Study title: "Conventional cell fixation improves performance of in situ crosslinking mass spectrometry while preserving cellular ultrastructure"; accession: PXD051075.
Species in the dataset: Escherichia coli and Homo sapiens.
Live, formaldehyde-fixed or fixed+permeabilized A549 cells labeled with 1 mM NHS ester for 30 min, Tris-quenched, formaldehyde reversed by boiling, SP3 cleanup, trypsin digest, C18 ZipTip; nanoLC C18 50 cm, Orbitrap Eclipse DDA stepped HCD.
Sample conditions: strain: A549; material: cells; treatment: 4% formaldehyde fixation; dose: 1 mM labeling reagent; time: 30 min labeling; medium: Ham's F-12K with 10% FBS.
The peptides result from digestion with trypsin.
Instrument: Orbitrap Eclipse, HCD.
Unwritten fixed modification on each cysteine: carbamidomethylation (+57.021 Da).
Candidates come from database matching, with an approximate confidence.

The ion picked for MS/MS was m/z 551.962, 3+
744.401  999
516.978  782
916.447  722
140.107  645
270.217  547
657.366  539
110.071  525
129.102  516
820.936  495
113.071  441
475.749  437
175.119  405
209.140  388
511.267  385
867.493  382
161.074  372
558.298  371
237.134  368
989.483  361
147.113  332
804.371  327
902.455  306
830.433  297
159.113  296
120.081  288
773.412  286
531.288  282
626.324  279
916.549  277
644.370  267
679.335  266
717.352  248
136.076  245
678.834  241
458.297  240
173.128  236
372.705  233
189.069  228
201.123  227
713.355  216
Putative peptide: K[+56.0262]LDYGQHVVAGTPGR, 25%; alternatively none of these, 75%
Neutral mass: 1652.864 Da
Labelled peaks:
- 110.071: immonium H
- 136.076: immonium Y
- 175.119: y1
- 270.217: a2
- 531.288: y11-NH3²⁺
- 558.298: y6
- 657.366: y7
- 678.834: y13²⁺
- 679.335: y13²⁺+i